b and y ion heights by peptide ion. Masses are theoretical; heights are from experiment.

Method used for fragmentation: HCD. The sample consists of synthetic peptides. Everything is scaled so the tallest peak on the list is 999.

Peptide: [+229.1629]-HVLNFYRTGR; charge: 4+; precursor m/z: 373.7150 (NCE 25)
-----
175.119|20 <y1>,
184.118|130 <b1^2>,
232.140|10 <y2>,
233.652|60 <b2^2>,
290.194|30 <b3^2>,
326.680|50 <y5^2>,
333.188|40 <y3>,
347.216|50 <b4^2>,
367.229|709 <b1>,
375.877|10 <y9^3>,
400.214|160 <y6^2>,
420.750|10 <b5^2>,
457.236|999 <y7^2>,
466.298|320 <b2>,
513.778|749 <y8^2>,
563.312|110 <y9^2>,
579.382|20 <b3>,
693.424|10 <b4>
-----

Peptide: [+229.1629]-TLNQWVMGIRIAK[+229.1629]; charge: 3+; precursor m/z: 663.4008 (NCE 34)
-----
331.218|739 <b1>,
358.753|50 <y4^2>,
376.276|719 <y1>,
415.295|70 <y5^2>,
443.805|220 <y6^2>,
444.302|509 <b2>,
447.313|809 <y2>,
509.326|220 <y7^2>,
558.345|310 <b3>,
558.860|160 <y8^2>,
560.397|769 <y3>,
651.900|290 <y9^2>,
686.403|999 <b4>,
714.903|440 <b10^2>,
715.929|529 <y10^2>,
771.445|110 <b11^2>,
772.950|490 <y11^2>,
806.963|140 <b12^2>,
829.492|679 <y12^2>,
872.483|480 <b5>,
971.551|300 <b6>,
1102.592|120 <b7>,
1159.613|140 <b8>
-----

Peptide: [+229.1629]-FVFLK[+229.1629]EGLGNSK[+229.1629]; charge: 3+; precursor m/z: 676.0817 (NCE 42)
-----
376.276|255 <y1>,
377.239|999 <b1>,
463.308|255 <y2>,
476.307|470 <b2>,
547.362|196 <b5^2>,
611.884|235 <b6^2>,
623.375|509 <b3>,
634.372|588 <y4>,
640.394|235 <b7^2>,
645.893|294 <y8^2>,
736.460|333 <b4>,
747.456|294 <y5>,
775.969|431 <y10^2>,
782.469|255 <b10^2>,
804.478|862 <y6>,
933.520|509 <y7>
-----

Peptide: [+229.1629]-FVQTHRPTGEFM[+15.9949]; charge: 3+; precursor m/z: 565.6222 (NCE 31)
-----
166.053|509 <y1>,
313.122|200 <y2>,
377.239|30 <b1>,
476.307|50 <b2>,
499.790|130 <b6^2>,
598.841|30 <b8^2>,
604.366|40 <b3>,
627.351|80 <b9^2>,
691.873|999 <b10^2>,
697.286|20 <y6>,
705.413|30 <b4>,
765.407|360 <b11^2>,
853.387|10 <y7>
-----

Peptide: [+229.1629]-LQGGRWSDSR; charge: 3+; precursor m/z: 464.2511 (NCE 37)
-----
175.119|220 <y1>,
262.151|999 <y2>,
343.254|110 <b1>,
371.232|80 <b5^2>,
377.178|30 <y3>,
460.720|10 <y8^2>,
471.313|60 <b2>,
507.788|20 <b7^2>,
524.750|20 <y9^2>,
528.334|30 <b3>,
565.301|370 <b8^2>,
585.356|70 <b4>,
608.817|40 <b9^2>,
650.289|110 <y5>
-----

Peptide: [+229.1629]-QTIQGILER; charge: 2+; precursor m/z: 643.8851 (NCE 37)
-----
175.119|939 <y1>,
304.162|70 <y2>,
358.229|450 <b1>,
417.246|90 <y3>,
459.276|370 <b2>,
530.330|40 <y4>,
572.361|380 <b3>,
587.351|190 <y5>,
700.419|340 <b4>,
715.410|220 <y6>,
757.441|999 <b5>,
828.494|220 <y7>,
870.525|559 <b6>,
929.541|559 <y8>,
983.609|210 <b7>,
1112.651|280 <b8>
-----

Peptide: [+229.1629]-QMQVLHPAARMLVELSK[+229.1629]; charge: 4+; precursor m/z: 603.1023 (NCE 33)
-----
358.229|76 <b1>,
376.276|197 <y1>,
463.308|136 <y2>,
483.773|61 <b6^2>,
489.269|91 <b2>,
527.643|15 <y12^3>,
576.392|76 <y3>,
598.360|30 <y14^3>,
602.868|500 <y8^2>,
612.006|15 <b14^3>,
617.328|303 <b3>,
638.386|45 <y9^2>,
673.905|91 <y10^2>,
681.387|30 <b10^2>,
705.434|91 <y4>,
716.396|363 <b4>,
722.431|999 <y11^2>,
746.908|15 <b11^2>,
790.961|166 <y12^2>,
803.450|30 <b12^2>,
804.503|45 <y5>,
829.480|348 <b5>,
847.503|30 <y13^2>,
917.587|15 <y6>,
966.539|30 <b6>
-----

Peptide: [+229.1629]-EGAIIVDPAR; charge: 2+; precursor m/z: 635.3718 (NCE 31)
-----
175.119|90 <y1>,
343.209|999 <y3>,
359.213|40 <b1>,
416.234|10 <b2>,
487.271|50 <b3>,
600.355|90 <b4>,
670.388|10 <y6>,
713.440|70 <b5>,
783.472|10 <y7>,
812.508|50 <b6>,
911.531|30 <y9>,
927.535|769 <b7>,
1095.625|20 <b9>
-----

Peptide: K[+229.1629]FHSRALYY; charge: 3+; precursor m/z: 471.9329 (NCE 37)
-----
182.081|749 <y1>,
321.700|230 <b3^2>,
345.145|140 <y2>,
443.266|969 <b5^2>,
455.233|60 <y7^2>,
478.785|859 <b6^2>,
505.334|969 <b2>,
535.327|779 <b7^2>,
616.859|170 <b8^2>,
642.393|90 <b3>,
685.367|130 <y5>,
729.424|40 <b4>,
772.399|999 <y6>,
885.526|80 <b5>,
909.458|310 <y7>
-----

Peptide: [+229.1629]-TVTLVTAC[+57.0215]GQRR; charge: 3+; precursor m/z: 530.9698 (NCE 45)
-----
175.119|629 <y1>,
258.654|50 <y4^2>,
331.220|310 <y2>,
338.669|20 <y5^2>,
374.188|30 <y6^2>,
424.711|20 <y7^2>,
430.286|400 <b2>,
474.246|20 <y8^2>,
516.300|30 <y4>,
531.334|999 <b3>,
581.311|40 <y10^2>,
630.845|30 <y11^2>,
644.418|440 <b4>,
676.331|40 <y5>,
743.486|100 <b5>,
747.368|40 <y6>,
844.534|20 <b6>,
848.416|40 <y7>,
947.484|20 <y8>,
1060.568|10 <y9>,
1161.616|10 <y10>
-----

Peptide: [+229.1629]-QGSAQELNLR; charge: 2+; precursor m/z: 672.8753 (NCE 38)
-----
175.119|999 <y1>,
288.203|180 <y2>,
358.229|619 <b1>,
402.246|90 <y3>,
415.250|160 <b2>,
502.282|230 <b3>,
515.330|390 <y4>,
573.319|260 <b4>,
644.373|60 <y5>,
701.378|290 <b5>,
772.431|40 <y6>,
830.421|440 <b6>,
843.468|60 <y7>,
930.500|50 <y8>,
943.505|130 <b7>,
987.522|310 <y9>,
1057.548|170 <b8>
-----

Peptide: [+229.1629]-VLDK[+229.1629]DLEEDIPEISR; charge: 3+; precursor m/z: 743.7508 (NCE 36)
-----
175.119|170 <y1>,
262.151|40 <y2>,
329.239|170 <b1>,
375.235|170 <y3>,
442.323|60 <b2>,
457.807|40 <b4^2>,
504.278|10 <y4>,
515.321|579 <b5^2>,
557.350|270 <b3>,
571.863|80 <b6^2>,
601.330|250 <y5>,
636.384|170 <b7^2>,
700.906|90 <b8^2>,
714.414|609 <y6>,
758.419|999 <b9^2>,
814.961|230 <b10^2>,
829.441|80 <y7>,
836.951|250 <y12^2>,
863.487|20 <b11^2>,
894.465|50 <y13^2>,
928.009|130 <b12^2>,
951.007|140 <y14^2>,
958.484|100 <y8>,
984.551|20 <b13^2>,
1028.067|100 <b14^2>,
1087.527|60 <y9>,
1200.611|240 <y10>,
1315.638|40 <y11>,
1515.831|60 <b9>,
1628.915|20 <b10>
-----